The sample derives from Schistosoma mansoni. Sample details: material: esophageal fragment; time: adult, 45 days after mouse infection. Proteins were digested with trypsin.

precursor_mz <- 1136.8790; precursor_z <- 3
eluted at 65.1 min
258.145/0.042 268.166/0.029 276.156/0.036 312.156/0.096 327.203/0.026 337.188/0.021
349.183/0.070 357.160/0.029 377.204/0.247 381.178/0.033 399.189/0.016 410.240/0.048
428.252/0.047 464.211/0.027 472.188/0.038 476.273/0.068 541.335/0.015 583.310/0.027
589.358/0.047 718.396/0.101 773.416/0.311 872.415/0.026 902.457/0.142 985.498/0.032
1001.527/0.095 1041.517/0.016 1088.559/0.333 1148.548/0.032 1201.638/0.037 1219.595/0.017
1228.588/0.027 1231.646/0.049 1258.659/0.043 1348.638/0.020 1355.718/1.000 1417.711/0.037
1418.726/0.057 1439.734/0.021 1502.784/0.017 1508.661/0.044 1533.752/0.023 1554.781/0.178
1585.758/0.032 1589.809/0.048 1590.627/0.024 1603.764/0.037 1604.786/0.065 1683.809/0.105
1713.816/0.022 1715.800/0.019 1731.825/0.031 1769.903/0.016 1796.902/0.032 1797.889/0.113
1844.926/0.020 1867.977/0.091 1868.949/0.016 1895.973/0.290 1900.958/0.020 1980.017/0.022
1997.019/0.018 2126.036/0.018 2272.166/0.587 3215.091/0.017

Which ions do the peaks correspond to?
349.183 -> y3, 464.211 -> y4, 773.416 -> y7, 902.457 -> y8, 1001.527 -> y9, 1088.559 -> y10, 1201.638 -> y11, 1258.659 -> y12, 1355.718 -> y13, 1502.784 -> y14, 1589.809 -> y15, 1900.958 -> y18, 872.415 -> b8, 985.498 -> b9, 1148.548 -> b10, 1219.595 -> b11, 1348.638 -> b12, 1508.661 -> b13, 258.145 -> int GIS, 268.166 -> int PGI, 312.156 -> int PVD, 357.160 -> int C(cam)PV, 399.189 -> int PVDS, 472.188 -> int C(cam)PVD, 583.310 -> int PGISVE

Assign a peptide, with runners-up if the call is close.
LEDKNSGQLYAEC(cam)PVDSFPGISVEPVIDSSR 99%
Probable second peptide in the scan: LVNTLQADADRLEDELVTEK, 2+, precursor 1136.58. Ions: 276.156 -> y2, 327.203 -> b3, 377.204 -> y3, 428.252 -> b4, 476.273 -> y4, 541.335 -> b5, 589.358 -> y5, 718.396 -> y6, 1041.517 -> b10, 1231.646 -> y10, 1417.711 -> y12, 1554.781 -> b14, 1683.809 -> b15, 1796.902 -> b16, 1844.926 -> y16, 1895.973 -> b17, 1997.019 -> b18